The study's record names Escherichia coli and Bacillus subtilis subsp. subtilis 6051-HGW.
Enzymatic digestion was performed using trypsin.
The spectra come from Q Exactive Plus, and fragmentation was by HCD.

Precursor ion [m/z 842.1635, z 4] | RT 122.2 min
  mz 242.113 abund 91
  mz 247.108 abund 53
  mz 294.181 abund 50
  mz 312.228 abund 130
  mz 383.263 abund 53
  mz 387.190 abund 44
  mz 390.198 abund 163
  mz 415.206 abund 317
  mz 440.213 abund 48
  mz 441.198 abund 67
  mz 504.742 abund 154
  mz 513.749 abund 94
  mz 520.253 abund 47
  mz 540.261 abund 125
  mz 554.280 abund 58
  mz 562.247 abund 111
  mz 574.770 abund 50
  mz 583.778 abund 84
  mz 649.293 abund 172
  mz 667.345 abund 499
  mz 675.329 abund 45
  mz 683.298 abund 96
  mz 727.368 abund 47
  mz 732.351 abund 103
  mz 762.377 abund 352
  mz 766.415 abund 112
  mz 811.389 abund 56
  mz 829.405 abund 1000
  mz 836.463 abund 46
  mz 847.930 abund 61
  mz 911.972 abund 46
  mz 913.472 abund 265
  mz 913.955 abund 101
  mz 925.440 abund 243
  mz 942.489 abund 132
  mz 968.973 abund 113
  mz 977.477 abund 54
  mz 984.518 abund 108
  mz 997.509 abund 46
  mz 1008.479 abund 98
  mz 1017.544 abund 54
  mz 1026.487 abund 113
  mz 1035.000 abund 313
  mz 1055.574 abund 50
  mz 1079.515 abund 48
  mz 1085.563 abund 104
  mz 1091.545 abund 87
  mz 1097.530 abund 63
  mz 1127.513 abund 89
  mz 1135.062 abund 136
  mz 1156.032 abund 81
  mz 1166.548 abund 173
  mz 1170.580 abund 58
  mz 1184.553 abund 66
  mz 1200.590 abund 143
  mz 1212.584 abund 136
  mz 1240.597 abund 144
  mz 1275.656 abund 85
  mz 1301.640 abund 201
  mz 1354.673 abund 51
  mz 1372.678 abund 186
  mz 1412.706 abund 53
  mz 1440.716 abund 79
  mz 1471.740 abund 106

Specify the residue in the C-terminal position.
It is lysine (K).

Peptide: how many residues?
32 amino acid residues.

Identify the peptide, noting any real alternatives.
AHPDVELYTASIDQGLNEHGYIIPGLGDAGDK, probability 0.99

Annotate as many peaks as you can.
{"387.190": "internal ASID", "390.198": "y4", "415.206": "y9^2", "440.213": "internal PGLGD", "441.198": "internal PDVE", "504.742": "b9-H2O^2", "513.749": "b9^2", "520.253": "b5", "540.261": "b10-H2O^2", "554.280": "internal PDVEL", "562.247": "y6", "583.778": "b11-H2O^2", "649.293": "b6", "675.329": "y7", "732.351": "y8", "762.377": "b7", "811.389": "y9-H2O", "829.405": "y9", "925.440": "b8", "942.489": "y10", "968.973": "y19-NH3^2", "977.477": "b18^2", "1008.479": "b9-H2O", "1026.487": "b9", "1035.000": "y20^2", "1055.574": "y11", "1079.515": "b10-H2O", "1091.545": "y21^2", "1097.530": "b10", "1135.062": "y22^2", "1156.032": "b21^2", "1166.548": "b11-H2O", "1170.580": "y23^2", "1184.553": "b11", "1212.584": "b22^2", "1275.656": "y13", "1412.706": "y14"}
Likely co-fragmented peptide: LVVATDTAFVPFEFK (2+), giving y2 294.181, b3 312.228, b4 383.263, y5 667.345, y6 766.415, y8 984.518, y9 1085.563, y10 1200.590, y11 1301.640, y12 1372.678, y13 1471.740